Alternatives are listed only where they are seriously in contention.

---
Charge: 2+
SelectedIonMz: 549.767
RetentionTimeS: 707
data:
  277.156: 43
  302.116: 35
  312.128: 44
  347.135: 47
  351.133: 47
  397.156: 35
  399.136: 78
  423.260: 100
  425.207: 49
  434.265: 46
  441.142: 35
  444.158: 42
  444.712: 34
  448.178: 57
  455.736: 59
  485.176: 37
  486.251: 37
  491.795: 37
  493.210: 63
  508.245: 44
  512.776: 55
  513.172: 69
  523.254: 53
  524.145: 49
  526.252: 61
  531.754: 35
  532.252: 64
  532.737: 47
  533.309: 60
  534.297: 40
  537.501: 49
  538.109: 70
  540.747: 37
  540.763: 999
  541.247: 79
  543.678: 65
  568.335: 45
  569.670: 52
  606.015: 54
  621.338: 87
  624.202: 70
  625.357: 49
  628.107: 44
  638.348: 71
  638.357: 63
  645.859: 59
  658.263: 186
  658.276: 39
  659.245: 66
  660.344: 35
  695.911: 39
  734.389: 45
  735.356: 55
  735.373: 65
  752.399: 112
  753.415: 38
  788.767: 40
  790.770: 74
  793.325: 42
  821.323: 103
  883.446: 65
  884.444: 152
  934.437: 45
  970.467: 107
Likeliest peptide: QSMNSQYLK
Estimated probability: 0.99
Molecular formula: C46H75N13O16S
Explained intensity: 47%
Backbone bonds with an ion: 5 of 8
Protein: Lysosomal protective protein (Ctsa, P16675)
Protein positions: 369-377
Neutral mass: 1097.519 Da
Fragment matches: [(277.156, "internal-YL"), (347.135, "b3"), (423.260, "y3"), (444.158, "b4-17"), (533.309, "y4-18"), (534.297, "y4-17"), (540.763, "p-18^2"), (541.247, "p-17^2"), (638.348, "y5"), (658.263, "b6-18"), (659.245, "b6-17"), (734.389, "y6-18"), (735.373, "y6-17"), (752.399, "y6"), (821.323, "b7-18"), (883.446, "y7"), (970.467, "y8")]

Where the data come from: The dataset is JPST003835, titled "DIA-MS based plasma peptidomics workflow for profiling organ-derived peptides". Biological source: Mus musculus. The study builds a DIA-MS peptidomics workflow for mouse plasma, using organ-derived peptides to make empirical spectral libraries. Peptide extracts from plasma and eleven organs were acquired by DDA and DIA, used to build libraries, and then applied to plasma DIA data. Conditions of this sample: material: liver; extract: endogenous peptide extract. The analysis was done without digesting the sample with a protease. Note that the instrument was timsTOF HT.